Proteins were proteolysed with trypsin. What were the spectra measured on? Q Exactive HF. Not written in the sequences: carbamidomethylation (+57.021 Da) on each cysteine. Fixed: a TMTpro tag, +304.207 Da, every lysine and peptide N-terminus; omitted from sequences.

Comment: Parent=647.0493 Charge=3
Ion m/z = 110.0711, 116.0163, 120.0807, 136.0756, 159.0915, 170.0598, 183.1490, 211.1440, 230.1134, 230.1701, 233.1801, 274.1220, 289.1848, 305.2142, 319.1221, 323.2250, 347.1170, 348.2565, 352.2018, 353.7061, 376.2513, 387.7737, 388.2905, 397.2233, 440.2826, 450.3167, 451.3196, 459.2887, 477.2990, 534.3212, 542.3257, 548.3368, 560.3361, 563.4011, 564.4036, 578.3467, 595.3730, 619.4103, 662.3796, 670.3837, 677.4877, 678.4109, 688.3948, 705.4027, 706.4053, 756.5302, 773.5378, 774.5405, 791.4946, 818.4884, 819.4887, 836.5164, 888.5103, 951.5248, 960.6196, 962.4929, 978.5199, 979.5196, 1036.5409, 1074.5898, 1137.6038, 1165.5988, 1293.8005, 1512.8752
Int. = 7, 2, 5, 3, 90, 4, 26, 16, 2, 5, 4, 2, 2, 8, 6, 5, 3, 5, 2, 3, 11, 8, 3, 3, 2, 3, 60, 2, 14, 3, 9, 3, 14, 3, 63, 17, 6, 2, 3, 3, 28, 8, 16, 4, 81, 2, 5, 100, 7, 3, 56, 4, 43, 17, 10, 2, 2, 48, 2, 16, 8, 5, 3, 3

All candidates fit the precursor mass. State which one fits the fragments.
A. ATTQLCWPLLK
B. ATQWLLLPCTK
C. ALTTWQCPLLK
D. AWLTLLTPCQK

A - ATTQLCWPLLK. b and y ions with a match: 13 for A, 3 for B, 7 for C and 2 for D.

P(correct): 99%
Ions assigned: 159.0915 imm(W), 183.1490 int PL-CO, 211.1440 int PL, 230.1134 int TQ, 274.1220 int LC, 305.2142 whole tag, 319.1221 int CW-CO, 347.1170 int CW, 348.2565 a_1, 376.2513 b_1, 387.7737 y_4^2, 397.2233 int WPL, 451.3196 y_1, 459.2887 b_2-H2O, 477.2990 b_2, 560.3361 b_3-H2O, 564.4036 y_2, 578.3467 b_3, 677.4877 y_3, 678.4109 a_4, 688.3948 b_4-H2O, 706.4053 b_4, 756.5302 y_4-H2O, 774.5405 y_4, 791.4946 a_5, 819.4887 b_5, 951.5248 a_6, 960.6196 y_5, 962.4929 b_6-NH3, 979.5196 b_6, 1137.6038 a_7, 1165.5988 b_7